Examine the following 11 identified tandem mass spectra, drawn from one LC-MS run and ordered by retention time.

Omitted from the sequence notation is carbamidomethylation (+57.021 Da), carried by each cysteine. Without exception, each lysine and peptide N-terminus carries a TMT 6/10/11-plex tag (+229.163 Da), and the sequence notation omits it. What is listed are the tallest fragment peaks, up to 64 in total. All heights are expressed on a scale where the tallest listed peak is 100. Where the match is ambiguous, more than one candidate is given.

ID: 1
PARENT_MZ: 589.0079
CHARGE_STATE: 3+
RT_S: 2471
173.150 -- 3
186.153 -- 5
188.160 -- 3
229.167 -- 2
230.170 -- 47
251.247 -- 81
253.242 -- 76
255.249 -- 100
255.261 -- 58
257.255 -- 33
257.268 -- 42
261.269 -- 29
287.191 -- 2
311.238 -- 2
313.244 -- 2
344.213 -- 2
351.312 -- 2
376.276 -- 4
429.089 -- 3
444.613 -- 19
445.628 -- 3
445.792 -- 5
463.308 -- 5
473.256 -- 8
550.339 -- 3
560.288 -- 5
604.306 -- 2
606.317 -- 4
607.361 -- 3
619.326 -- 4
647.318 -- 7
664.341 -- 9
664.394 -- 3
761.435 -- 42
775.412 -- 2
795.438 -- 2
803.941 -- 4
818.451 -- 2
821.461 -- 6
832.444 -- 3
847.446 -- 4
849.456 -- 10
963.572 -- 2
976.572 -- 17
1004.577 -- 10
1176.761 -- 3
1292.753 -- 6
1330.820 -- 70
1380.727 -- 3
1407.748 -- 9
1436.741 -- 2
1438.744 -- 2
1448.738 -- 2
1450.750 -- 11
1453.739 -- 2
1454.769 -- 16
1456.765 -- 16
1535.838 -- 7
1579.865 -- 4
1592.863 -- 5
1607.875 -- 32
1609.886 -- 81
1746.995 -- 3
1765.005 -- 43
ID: GGESSKPGGSSK
Est. probability: 90%
Chemical formula: C66[13C]12H132N17[15N]3O25
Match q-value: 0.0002
Fragment ions:
ion	m/z
whole tag	230.170
b1	287.191
b2	344.213
y1	376.276
y2	463.308
b3	473.256
y3	550.339
b4	560.288
y4	607.361
a5	619.326
b5	647.318
y6	761.435
b6	1004.577
y9	1292.753
precursor	1765.005

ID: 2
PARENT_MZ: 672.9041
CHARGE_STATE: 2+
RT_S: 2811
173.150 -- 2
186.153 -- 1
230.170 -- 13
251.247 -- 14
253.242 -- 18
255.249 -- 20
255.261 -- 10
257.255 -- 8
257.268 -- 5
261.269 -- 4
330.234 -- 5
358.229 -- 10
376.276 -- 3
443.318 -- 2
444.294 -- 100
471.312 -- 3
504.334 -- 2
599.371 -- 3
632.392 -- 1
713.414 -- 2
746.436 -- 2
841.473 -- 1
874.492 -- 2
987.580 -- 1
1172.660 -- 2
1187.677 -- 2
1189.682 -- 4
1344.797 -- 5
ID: QIQNQQK
Est. probability: 99%
Chemical formula: C52[13C]8H103N15[15N]2O17
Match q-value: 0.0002
Fragment ions:
ion	m/z
whole tag	230.170
a1	330.234
b1	358.229
y1	376.276
a2	443.318
b2	471.312
y2	504.334
b3	599.371
y3	632.392
b4	713.414
y4	746.436
b5	841.473
y5	874.492
y6	987.580
precursor	1344.797

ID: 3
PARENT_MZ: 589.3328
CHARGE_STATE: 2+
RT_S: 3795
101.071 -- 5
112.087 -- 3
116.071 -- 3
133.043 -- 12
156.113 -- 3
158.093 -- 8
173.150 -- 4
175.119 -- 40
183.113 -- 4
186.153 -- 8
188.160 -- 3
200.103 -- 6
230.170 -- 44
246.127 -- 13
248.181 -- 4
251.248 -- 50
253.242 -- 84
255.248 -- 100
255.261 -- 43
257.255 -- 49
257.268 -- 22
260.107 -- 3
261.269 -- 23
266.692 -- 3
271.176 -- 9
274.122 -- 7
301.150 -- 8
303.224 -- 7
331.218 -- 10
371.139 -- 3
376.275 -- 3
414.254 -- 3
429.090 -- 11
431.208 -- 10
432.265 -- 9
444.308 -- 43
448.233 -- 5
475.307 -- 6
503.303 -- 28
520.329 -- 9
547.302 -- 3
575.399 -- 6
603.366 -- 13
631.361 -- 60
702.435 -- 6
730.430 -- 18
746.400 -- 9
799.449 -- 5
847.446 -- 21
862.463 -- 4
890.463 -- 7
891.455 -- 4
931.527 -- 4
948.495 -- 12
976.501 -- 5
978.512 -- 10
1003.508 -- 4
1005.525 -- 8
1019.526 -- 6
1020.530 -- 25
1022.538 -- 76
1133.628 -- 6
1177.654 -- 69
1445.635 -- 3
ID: TTAQVCLR
Est. probability: 99%
Chemical formula: C46[13C]4H89N14[15N]O15S
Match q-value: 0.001
Fragment ions:
ion	m/z
imm Q	101.071
imm R-17	112.087
imm C(cam)	133.043
y1-17	158.093
y1	175.119
whole tag	230.170
y2-17	271.176
int. TAQ	301.150
a1	303.224
b1	331.218
b2-18	414.254
y3-17	431.208
b2	432.265
y3	448.233
a3	475.307
b3	503.303
y4	547.302
a4	603.366
b4	631.361
a5	702.435
b5	730.430
y6	746.400
y7	847.446
a6	862.463
b6	890.463
precursor	1177.654

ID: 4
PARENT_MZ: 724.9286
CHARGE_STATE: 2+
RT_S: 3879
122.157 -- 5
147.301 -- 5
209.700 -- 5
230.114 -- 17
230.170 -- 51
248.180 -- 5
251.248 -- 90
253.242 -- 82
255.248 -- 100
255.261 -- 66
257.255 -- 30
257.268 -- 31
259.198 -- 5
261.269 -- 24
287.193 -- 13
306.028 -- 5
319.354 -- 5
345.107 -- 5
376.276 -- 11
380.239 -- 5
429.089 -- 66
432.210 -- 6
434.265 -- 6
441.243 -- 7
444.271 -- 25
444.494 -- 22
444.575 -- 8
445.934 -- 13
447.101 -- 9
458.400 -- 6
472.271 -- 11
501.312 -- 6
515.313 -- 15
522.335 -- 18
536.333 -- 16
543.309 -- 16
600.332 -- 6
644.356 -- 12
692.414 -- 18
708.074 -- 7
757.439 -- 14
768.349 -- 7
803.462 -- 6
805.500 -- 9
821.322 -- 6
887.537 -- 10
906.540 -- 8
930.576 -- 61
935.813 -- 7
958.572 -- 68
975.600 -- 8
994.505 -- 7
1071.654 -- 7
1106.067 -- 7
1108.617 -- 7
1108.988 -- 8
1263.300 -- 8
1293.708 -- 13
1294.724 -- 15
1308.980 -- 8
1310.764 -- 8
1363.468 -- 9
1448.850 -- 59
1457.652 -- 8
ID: GANATLGGTTK
Est. probability: 90%
Chemical formula: C56[13C]8H111N15[15N]2O20
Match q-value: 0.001
Fragment ions:
ion	m/z
whole tag	230.170
a1	259.198
b1	287.193
y1	376.276
a3	444.271
b3	472.271
a4	515.313
b4	543.309
b5	644.356
y5	692.414
b6	757.439
y6	805.500
y7	906.540
precursor	1448.850

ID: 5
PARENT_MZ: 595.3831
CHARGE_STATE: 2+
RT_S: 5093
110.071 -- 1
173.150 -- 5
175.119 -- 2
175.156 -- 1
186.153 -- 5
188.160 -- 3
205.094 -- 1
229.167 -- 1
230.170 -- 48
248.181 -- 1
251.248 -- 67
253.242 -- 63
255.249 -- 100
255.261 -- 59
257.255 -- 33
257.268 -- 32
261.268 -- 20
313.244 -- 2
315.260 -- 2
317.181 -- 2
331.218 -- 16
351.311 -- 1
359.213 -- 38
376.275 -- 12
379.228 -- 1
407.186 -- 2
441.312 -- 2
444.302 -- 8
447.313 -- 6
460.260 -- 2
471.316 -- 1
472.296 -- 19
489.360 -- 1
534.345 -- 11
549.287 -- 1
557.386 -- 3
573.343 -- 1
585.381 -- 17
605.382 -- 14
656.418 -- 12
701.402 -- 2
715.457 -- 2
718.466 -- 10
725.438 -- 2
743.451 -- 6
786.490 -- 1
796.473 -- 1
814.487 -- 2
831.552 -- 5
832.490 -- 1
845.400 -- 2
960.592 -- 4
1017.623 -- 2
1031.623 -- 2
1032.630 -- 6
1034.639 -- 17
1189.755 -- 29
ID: EILASAK
Est. probability: 99%
Chemical formula: C48[13C]8H98N10[15N]2O15
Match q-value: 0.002
Fragment ions:
ion	m/z
whole tag	230.170
a1	331.218
b1	359.213
y1	376.275
a2	444.302
y2	447.313
b2	472.296
y3	534.345
a3	557.386
b3	585.381
y4	605.382
b4	656.418
a5	715.457
y5	718.466
b5-18	725.438
b5	743.451
a6	786.490
b6-18	796.473
b6	814.487
y6	831.552
precursor	1189.755

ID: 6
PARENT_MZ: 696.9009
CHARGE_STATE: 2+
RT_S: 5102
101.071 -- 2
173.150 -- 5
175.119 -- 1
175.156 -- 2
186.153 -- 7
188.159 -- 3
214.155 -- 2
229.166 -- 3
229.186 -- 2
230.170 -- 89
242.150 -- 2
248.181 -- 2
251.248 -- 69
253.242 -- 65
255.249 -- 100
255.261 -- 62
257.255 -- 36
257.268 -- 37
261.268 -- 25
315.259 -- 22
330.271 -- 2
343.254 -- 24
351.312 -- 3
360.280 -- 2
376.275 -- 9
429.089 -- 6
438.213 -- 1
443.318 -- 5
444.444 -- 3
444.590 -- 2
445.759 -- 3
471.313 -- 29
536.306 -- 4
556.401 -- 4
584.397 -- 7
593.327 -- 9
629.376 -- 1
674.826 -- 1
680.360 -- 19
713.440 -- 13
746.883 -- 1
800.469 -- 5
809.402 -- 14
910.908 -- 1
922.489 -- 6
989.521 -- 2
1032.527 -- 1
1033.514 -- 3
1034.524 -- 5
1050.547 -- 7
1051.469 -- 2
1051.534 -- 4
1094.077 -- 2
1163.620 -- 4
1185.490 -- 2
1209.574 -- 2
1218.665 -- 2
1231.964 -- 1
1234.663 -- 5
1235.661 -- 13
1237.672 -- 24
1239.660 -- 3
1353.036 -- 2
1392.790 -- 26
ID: LQLTTERM(ox)R
Est. probability: 90%
Chemical formula: C55[13C]4H106N17[15N]O18S
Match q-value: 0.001
Fragment ions:
ion	m/z
imm Q	101.071
y1	175.119
whole tag	230.170
a1	315.259
b1	343.254
a2	443.318
b2	471.313
a3	556.401
b3	584.397
y6	809.402
y7	922.489
y8-18	1032.527
y8-17	1033.514
y8	1050.547
b8	1218.665
precursor	1392.790

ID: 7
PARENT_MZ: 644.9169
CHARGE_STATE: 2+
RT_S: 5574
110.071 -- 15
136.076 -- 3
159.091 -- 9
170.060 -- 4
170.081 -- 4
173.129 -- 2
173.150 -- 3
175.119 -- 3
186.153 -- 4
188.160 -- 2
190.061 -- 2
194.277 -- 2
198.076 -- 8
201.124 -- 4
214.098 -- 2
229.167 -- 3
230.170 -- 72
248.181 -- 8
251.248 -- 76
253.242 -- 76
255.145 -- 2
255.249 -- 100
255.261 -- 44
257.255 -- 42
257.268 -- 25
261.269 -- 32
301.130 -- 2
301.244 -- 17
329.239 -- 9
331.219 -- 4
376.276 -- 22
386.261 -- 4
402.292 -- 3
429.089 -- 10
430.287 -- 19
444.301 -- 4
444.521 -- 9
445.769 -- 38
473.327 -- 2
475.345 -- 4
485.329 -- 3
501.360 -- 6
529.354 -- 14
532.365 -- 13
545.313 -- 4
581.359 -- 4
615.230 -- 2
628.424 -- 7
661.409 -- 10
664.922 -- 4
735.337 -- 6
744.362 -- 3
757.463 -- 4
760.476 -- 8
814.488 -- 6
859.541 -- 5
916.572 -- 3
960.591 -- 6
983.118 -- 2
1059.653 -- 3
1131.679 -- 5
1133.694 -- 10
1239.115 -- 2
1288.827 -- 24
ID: VTVVEGVK
Est. probability: 99%
Chemical formula: C53[13C]8H107N11[15N]2O16
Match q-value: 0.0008
Fragment ions:
ion	m/z
whole tag	230.170
a1	301.244
b1	329.239
y1	376.276
a2	402.292
b2	430.287
y2	475.345
a3	501.360
b3	529.354
y3	532.365
b4	628.424
y4	661.409
b5	757.463
y5	760.476
b6	814.488
y6	859.541
y7	960.591
precursor	1288.827

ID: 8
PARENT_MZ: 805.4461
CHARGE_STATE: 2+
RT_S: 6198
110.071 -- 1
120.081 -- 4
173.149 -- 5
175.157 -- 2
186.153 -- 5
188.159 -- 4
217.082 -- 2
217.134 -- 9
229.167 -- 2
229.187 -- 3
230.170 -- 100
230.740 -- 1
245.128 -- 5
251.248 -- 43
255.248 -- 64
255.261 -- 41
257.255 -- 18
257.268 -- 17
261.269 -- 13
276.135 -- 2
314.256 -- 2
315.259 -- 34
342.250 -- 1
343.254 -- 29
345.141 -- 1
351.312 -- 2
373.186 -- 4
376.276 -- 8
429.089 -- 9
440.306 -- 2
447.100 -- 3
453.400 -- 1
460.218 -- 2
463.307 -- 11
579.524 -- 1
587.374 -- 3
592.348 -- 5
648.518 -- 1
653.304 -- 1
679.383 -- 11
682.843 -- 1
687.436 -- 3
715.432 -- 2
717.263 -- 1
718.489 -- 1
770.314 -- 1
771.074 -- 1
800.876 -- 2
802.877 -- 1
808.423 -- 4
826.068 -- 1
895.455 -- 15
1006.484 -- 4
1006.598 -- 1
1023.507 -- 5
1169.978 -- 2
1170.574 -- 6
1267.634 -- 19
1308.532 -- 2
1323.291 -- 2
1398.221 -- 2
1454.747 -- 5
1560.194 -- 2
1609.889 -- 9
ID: LPFQSESESK
Est. probability: 99%
Chemical formula: C66[13C]8H118N14[15N]2O23
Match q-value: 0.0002
Fragment ions:
ion	m/z
imm F	120.081
whole tag	230.170
a1	315.259
b1	343.254
int. QSE	345.141
int. PFQ	373.186
y1	376.276
b2	440.306
int. PFQS	460.218
y2	463.307
b3	587.374
y3	592.348
y4	679.383
a4	687.436
b4	715.432
y5	808.423
y6	895.455
y7-17	1006.484
y7	1023.507
y8	1170.574
y9	1267.634
precursor	1609.889

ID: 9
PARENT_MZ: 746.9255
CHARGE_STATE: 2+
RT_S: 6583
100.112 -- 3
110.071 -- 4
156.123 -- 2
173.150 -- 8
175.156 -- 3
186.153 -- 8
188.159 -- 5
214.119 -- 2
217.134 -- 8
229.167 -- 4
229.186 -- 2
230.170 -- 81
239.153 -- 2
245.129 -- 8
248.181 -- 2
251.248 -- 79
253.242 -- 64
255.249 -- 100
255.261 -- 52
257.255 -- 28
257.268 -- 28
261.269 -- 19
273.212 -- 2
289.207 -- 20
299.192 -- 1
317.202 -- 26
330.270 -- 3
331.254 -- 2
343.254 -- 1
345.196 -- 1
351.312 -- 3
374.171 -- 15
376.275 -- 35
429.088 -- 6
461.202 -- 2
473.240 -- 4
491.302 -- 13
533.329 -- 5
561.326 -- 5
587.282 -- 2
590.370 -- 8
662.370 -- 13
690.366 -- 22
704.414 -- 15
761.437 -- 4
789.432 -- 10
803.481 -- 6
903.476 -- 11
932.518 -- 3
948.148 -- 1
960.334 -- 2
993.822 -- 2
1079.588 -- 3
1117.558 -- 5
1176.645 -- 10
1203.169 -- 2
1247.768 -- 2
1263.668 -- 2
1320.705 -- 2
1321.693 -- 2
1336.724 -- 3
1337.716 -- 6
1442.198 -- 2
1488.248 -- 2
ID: SPFEVNVDK
Est. probability: 99%
Chemical formula: C62[13C]8H111N13[15N]2O20
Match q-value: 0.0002
Fragment ions:
ion	m/z
whole tag	230.170
a1	289.207
b1	317.202
int. PFE	374.171
y1	376.275
int. PFEV	473.240
y2	491.302
a3	533.329
b3	561.326
int. PFEVN	587.282
y3	590.370
a4	662.370
b4	690.366
y4	704.414
a5	761.437
b5	789.432
y5	803.481
b6	903.476
y6	932.518
y7	1079.588
y8	1176.645

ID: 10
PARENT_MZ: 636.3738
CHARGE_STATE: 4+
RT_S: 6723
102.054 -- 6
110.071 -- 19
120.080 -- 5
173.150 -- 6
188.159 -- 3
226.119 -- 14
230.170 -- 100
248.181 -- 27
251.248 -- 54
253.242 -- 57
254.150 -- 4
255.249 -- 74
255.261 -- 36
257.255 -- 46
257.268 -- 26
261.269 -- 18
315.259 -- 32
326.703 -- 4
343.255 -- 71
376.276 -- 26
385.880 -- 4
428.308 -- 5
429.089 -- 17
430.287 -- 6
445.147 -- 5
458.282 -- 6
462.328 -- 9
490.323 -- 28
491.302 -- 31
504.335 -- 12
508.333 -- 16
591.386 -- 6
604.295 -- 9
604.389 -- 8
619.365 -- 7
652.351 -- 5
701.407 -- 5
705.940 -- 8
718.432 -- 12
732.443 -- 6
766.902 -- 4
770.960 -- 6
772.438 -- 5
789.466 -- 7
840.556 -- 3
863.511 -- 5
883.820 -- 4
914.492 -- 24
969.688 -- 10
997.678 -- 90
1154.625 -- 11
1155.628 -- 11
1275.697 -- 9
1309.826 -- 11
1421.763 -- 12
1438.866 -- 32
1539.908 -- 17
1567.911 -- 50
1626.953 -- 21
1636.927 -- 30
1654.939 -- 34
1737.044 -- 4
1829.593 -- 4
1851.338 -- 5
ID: LSPLKPSAGEESVANLDK
Est. probability: 99%
Chemical formula: C104[13C]12H195N24[15N]3O35
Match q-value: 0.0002
Fragment ions:
ion	m/z
imm E	102.054
whole tag	230.170
a1	315.259
b1	343.255
y1	376.276
b2	430.287
y2	491.302
b7(2+)	591.386
y3	604.389
y4-17	701.407
y4	718.432
y5-17	772.438
y5	789.466
a5	969.688
b5	997.678
b9	1309.826
b10	1438.866
a11	1539.908
b11	1567.911
a12	1626.953
b12-18	1636.927
b12	1654.939

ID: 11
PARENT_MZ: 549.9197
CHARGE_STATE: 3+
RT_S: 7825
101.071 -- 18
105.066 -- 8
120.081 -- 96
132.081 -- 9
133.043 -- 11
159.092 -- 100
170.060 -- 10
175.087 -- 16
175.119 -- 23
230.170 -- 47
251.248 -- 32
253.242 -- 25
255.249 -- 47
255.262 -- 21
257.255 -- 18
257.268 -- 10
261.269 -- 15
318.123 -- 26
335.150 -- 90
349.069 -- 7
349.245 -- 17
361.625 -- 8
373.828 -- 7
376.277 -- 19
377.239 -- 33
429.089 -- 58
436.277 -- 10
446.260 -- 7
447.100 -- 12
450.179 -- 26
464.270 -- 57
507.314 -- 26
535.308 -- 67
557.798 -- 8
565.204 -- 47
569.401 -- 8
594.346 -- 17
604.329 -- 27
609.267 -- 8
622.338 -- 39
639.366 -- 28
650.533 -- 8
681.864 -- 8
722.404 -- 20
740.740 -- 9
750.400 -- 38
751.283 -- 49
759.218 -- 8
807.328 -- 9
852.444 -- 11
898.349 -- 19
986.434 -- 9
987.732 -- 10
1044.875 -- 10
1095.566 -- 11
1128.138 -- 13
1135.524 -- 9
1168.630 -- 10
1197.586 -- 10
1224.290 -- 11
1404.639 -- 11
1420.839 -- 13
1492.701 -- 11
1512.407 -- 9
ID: FSASQFWDDCR
Est. probability: 99%
Chemical formula: C70[13C]4H103N18[15N]O22S
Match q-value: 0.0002
Fragment ions:
ion	m/z
imm Q	101.071
imm F	120.081
imm C(cam)	133.043
imm W	159.092
y1	175.119
whole tag	230.170
y2-17	318.123
y2	335.150
a1	349.245
b1	377.239
a2	436.277
b2-18	446.260
y3	450.179
b2	464.270
a3	507.314
b3	535.308
y4	565.204
a4	594.346
b4-18	604.329
b4	622.338
a5	722.404
b5	750.400
y5	751.283
y6	898.349

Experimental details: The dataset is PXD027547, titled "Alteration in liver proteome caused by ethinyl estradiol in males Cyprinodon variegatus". Sample organism: Cyprinodon variegatus. Conditions of this sample: run type: fraction series; material: liver; sex: male; TMT mix: 5 ethinyl estradiol 100 ng/L pools and 5 solvent control (DMSO) pools; time: 7 days exposure. Proteolysis: trypsin. Acquisition was done on LTQ Orbitrap Elite.